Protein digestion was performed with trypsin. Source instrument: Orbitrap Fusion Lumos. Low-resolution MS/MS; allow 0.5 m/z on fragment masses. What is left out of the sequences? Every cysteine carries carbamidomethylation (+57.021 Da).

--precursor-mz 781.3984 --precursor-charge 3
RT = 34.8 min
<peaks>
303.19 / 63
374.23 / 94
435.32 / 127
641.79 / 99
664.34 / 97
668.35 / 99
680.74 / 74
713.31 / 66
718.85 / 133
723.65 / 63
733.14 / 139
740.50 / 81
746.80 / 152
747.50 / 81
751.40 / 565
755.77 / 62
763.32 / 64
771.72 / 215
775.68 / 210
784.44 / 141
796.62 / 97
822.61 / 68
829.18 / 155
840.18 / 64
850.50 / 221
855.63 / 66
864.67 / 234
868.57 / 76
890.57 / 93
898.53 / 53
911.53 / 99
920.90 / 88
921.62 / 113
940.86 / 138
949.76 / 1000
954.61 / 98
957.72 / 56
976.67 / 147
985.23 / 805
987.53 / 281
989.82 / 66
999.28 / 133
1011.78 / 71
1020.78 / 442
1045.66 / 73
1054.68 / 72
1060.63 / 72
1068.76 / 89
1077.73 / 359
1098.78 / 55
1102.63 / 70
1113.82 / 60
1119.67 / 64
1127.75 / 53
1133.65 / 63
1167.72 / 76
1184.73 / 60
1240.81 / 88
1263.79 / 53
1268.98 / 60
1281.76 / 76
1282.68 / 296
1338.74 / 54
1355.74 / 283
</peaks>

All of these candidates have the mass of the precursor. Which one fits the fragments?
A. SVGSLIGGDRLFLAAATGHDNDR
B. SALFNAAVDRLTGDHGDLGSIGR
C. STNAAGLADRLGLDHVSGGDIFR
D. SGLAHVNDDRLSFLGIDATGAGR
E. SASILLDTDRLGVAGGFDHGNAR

C, sequence STNAAGLADRLGLDHVSGGDIFR. Per candidate, the matched b and y ions number 4 for A, 6 for B, 25 for C, 5 for D and 2 for E.

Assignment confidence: secure, 99%
What each peak is:
  435.32 y3
  664.34 y6
  751.40 y7
  850.50 y8
  987.53 y9
  1102.63 y10
  771.72 y14++
  829.18 y15++
  864.67 y16++
  920.90 y17++
  949.76 y18++
  985.23 y19++
  1020.78 y20++
  1077.73 y21++
  718.85 y21+++
  303.19 b3
  374.23 b4
  1127.75 b12
  1240.81 b13
  1355.74 b14
  796.62 b16++
  840.18 b17++
  868.57 b18++
  954.61 b20++
  855.63 y16-H2O++
  1068.76 y21-H2O++
  668.35 b8-H2O
  784.44 b9-NH3
  1338.74 b14-NH3
  775.68 precursor-H2O+++